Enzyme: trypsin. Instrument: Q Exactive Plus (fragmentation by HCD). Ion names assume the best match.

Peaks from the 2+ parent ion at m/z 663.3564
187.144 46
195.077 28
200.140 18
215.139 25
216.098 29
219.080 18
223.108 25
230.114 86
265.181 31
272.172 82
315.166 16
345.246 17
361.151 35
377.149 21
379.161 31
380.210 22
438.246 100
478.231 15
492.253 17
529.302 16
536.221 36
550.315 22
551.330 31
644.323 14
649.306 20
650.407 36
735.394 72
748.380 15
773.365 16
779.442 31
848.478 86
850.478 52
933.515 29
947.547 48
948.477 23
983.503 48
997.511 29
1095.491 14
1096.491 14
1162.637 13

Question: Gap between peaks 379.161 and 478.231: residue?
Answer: The residue matching the gap of 99.070 is valine (V), residue mass 99.068.

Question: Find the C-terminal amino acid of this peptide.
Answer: Lysine, K.

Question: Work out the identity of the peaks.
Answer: 265.181 = y2 +NK[Label:2H(4)], 380.210 = y3 +D, 550.315 = y5 +GL, 735.394 = y7 +AN, 848.478 = y8 +L, 947.547 = y9 +V, 1162.637 = y11 +SQ, 379.161 = b3 +YSQ, 478.231 = b4 +V, 529.302 = y10-H2O²⁺, 361.151 = b3-H2O, 223.108 = a2, 315.166 = SQV internal

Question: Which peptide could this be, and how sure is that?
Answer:
1) YSQVLANGLDNK[Label:2H(4)] [99%]

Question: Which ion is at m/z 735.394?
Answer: For m/z 735.394, the assignment is y7: the last 7 residues (ANGLDNK), charge 1+.